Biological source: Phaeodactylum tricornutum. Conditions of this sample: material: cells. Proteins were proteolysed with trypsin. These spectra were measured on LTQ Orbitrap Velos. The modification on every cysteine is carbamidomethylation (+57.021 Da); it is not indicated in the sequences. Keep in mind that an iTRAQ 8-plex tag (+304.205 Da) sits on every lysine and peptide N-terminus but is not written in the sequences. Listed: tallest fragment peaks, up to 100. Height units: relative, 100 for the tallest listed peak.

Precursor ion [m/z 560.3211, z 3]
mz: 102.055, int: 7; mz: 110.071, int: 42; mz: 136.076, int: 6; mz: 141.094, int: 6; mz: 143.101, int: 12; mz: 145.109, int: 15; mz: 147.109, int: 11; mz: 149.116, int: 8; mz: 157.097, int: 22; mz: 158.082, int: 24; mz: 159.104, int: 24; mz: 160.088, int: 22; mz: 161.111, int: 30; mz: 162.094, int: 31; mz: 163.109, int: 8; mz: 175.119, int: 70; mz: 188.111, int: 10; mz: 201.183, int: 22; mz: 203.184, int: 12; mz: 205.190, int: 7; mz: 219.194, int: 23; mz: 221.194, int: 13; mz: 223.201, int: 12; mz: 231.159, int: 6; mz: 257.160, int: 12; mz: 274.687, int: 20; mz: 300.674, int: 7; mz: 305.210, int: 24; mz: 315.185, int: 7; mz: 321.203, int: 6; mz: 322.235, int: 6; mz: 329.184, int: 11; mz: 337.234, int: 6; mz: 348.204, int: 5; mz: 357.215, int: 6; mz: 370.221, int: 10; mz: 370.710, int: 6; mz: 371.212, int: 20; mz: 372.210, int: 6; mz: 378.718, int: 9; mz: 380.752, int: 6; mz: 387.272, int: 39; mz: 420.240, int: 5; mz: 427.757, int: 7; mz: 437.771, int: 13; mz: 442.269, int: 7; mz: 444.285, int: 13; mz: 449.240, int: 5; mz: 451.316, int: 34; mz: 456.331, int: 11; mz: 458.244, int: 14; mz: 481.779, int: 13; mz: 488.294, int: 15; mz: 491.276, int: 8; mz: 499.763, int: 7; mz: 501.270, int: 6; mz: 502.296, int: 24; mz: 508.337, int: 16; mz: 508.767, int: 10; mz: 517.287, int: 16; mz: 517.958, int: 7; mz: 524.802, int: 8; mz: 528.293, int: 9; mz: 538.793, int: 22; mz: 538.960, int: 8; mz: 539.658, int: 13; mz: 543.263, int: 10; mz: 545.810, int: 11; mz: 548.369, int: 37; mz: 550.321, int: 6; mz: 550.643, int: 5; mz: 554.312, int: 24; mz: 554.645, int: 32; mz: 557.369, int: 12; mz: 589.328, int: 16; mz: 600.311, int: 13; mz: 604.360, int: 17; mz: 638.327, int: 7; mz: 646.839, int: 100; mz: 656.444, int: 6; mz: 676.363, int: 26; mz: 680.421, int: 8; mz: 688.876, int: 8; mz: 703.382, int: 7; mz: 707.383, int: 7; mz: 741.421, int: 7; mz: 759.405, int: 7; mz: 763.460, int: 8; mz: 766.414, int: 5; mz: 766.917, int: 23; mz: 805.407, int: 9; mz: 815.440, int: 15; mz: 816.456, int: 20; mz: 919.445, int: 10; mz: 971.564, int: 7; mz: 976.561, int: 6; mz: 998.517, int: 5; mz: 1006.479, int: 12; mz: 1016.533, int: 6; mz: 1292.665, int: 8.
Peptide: RIVSNESSDIVR, secure
Modified residues: only the fixed ones
Monoisotopic mass: 1677.9317 Da
Precursor mass error: +5.8 ppm
Share of listed intensity explained: 34%
Cleavages seen: 10 of 11
Protein's organism: Phaeodactylum tricornutum
Observed mass: 1677.941 Da
Ion assignments: 646.839 [b9++] | 175.119 [y1] | 387.272 [y3] | 554.645 [precursor-NH3+++] | 676.363 [y6] | 554.312 [precursor-H2O+++] | 502.296 [y4] | 305.210 [whole tag] | 589.328 [y5] | 437.771 [b5++] | 257.160 [y2-NH3] | 1006.479 [y9] | 557.369 [b2-NH3] | 545.810 [b7++] | 919.445 [y8] | 805.407 [y7] | 1292.665 [b9] | 703.382 [b10++] | 102.055 [imm(E)] | 638.327 [b9-NH3++] | 231.159 [b1++] | 656.444 [b3-NH3] | 337.234 [b3++] | 380.752 [b4++]